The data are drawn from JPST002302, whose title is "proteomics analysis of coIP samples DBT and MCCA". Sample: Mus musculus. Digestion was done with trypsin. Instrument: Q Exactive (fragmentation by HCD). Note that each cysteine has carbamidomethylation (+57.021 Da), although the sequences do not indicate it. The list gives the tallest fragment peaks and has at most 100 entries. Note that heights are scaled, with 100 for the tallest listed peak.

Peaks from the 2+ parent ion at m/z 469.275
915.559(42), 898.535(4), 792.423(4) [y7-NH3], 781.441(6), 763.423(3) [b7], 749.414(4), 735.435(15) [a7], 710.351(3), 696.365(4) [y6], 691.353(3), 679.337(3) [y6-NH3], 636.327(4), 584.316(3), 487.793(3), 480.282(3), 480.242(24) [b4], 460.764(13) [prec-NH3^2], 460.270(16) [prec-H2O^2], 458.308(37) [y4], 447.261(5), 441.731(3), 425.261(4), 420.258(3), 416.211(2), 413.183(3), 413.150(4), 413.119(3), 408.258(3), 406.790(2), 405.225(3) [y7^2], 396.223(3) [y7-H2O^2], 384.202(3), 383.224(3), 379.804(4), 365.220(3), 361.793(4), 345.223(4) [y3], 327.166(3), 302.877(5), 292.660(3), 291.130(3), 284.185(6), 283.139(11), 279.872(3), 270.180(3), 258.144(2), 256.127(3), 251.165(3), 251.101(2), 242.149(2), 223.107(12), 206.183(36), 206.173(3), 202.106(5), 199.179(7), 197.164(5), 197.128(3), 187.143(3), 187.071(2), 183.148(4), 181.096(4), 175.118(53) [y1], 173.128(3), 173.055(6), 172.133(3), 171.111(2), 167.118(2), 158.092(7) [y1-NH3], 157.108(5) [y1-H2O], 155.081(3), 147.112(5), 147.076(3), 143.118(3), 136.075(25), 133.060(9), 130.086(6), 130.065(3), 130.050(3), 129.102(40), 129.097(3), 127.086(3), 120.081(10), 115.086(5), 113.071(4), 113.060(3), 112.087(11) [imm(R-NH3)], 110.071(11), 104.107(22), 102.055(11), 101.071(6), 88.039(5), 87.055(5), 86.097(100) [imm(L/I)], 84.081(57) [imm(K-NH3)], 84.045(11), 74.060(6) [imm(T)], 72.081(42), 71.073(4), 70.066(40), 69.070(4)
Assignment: KLTDIGIR with a sodium ion in place of a proton (+21.982 Da) (unlocalised)
Certainty: 90%
Protein match: Long-chain specific acyl-CoA dehydrogenase, mitochondrial (Acadl, A0A0R4J083) | Protein's organism: Mus musculus | Measured neutral mass: 936.535 Da